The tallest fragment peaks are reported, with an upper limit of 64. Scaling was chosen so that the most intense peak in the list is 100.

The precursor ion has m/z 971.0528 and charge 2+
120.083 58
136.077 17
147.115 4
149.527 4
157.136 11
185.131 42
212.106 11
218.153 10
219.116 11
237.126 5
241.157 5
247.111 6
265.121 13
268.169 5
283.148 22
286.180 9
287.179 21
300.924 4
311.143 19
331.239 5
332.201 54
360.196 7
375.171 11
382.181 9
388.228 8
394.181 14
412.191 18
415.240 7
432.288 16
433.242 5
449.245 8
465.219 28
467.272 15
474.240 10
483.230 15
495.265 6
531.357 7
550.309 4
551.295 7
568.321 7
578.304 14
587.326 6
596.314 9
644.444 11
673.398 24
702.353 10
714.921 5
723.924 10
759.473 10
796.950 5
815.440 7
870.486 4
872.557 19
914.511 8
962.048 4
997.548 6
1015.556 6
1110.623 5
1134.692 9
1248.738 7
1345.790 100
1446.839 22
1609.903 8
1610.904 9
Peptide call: IAFYTPNYVLDLVTLAK
Probability: 99%
Chemical formula: C94H145N19O25 | Share of listed intensity explained: 84% | Bonds covered: 15 of 16 | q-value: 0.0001 | Neutral mass: 1940.091 Da | Stretches of unproven order: Y8-V9
Fragment assignments: 147.12: y1 +K, 218.15: y2 +A, 331.24: y3 +L, 432.29: y4 +T, 531.36: y5 +V, 644.44: y6 +L, 759.47: y7 +D, 872.56: y8 +L, 1134.69: y10 +YV, 1248.74: y11 +N, 1345.79: y12 +P, 673.40: y12 2+, 1446.84: y13 +T, 723.92: y13 2+, 1609.90: y14 +Y, 914.51: y16 2+ +AF, 185.13: b2 +IA, 332.20: b3 +F, 495.27: b4 +Y, 596.31: b5 +T, 714.92: y13-H2O 2+, 796.95: y14-NH3 2+, 870.49: y15-NH3 2+, 578.30: b5-H2O, 157.14: a2, 467.27: a4, 568.32: a5, 962.05: parent-H2O 2+, 212.11: PN internal, 219.12: AF internal, 237.13: YT-CO internal, 247.11: YT-H2O internal, 265.12: YT internal, 268.17: TLA-H2O internal, 283.15: FY-CO internal, 286.18: TLA internal, 311.14: FY internal, 375.17: PNY internal, 382.18: AFY internal, 394.18: FYT-H2O internal, 412.19: FYT internal, 474.24: PNYV internal, 483.23: AFYT internal, 587.33: PNYVL internal, 702.35: PNYVLD internal, 120.08: F immonium, 136.08: Y immonium, 1610.90: y14 iso1

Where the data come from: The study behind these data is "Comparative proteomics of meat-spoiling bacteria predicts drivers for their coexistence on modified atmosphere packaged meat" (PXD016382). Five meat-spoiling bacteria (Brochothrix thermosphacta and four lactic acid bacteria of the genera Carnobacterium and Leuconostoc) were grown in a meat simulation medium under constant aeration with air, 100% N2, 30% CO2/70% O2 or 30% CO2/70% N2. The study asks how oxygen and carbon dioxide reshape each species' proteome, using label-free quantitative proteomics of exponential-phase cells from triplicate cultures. Recorded for this sample: material: bacterial cells; medium: meat simulation medium; time: exponential growth phase. The digest was prepared with trypsin. Peptides were fragmented with HCD and the spectra were recorded on Q Exactive HF-X.